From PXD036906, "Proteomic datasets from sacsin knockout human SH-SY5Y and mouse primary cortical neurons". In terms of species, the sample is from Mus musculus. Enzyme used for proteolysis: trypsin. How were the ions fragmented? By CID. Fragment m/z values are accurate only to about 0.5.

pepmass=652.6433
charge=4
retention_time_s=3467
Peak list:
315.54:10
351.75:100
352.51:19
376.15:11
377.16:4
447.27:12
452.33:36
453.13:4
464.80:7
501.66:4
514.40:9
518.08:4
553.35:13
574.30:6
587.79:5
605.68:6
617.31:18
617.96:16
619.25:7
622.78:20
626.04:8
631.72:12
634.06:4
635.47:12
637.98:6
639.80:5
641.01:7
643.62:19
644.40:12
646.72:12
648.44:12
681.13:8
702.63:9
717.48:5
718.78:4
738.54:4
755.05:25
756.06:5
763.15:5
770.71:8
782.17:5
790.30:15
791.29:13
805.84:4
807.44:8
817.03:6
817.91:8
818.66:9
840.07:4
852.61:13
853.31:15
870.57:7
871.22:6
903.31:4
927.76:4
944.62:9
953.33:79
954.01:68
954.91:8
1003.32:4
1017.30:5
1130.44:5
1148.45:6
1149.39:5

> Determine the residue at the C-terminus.
K, that is, lysine.

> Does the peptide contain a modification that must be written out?
Yep: a TMT 6/10/11-plex tag on the N-terminus, a TMT 6/10/11-plex tag on K1, a TMT 6/10/11-plex tag on K14 and a TMT 6/10/11-plex tag on K15.

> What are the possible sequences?
[+229.1629]-K[+229.1629]DPEVFQTVSDGLK[+229.1629]K[+229.1629]
Estimated confidence: almost certain, 99%

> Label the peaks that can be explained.
351.75: b2²⁺
376.15: y1
452.33: y4²⁺
464.80: b4²⁺
514.40: b5²⁺
553.35: y6²⁺
648.44: parent-H2O⁴⁺
702.63: b8²⁺ or b2
717.48: y9²⁺
853.31: b11²⁺
944.62: y13-H2O²⁺
953.33: y13²⁺

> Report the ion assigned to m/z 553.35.
What appears at m/z 553.35 is y6²⁺, namely the last 6 residues (SDGLKK), charge 2+.